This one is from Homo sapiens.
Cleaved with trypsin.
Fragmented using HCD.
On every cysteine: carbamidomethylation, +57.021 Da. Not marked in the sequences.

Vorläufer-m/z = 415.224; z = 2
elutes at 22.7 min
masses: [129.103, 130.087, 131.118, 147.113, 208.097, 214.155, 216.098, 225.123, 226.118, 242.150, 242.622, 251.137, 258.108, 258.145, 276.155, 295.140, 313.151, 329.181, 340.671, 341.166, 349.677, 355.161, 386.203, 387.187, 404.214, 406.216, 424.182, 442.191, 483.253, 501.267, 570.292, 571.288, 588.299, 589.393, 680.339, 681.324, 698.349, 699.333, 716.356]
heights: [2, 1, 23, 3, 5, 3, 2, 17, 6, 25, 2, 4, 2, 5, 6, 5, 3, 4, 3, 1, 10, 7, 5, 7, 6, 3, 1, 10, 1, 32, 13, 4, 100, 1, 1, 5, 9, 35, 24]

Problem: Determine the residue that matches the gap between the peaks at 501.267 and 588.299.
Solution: Between the peaks lies a gap of 87.032, matching serine (S), for which the residue mass is 87.032.

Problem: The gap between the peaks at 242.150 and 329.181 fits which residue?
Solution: The spacing of 87.031 matches serine (S), whose residue mass is 87.032.

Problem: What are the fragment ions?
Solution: 588.299 [y5], 699.333 [y6-NH3], 501.267 [y4], 242.150 [b2], 716.356 [y6], 225.123 [b2-NH3], 570.292 [y5-H2O], 442.191 [int SPQE], 349.677 [y6-H2O++], 698.349 [y6-H2O], 355.161 [int PQE], 387.187 [y3-NH3], 226.118 [int PQ], 404.214 [y3], 276.155 [y2], 386.203 [y3-H2O], 295.140 [int QSP-H2O], 258.145 [y2-H2O], 329.181 [b3], 251.137 [y4++], 214.155 [a2], 147.113 [y1], 313.151 [int QSP], 406.216 [precursor-H2O++], 129.103 [y1-H2O], 216.098 [int QS], 258.108 [int QE], 242.622 [y4-NH3++], 130.087 [y1-NH3], 483.253 [y4-H2O]

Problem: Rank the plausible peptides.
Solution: IQSPQEK, very strong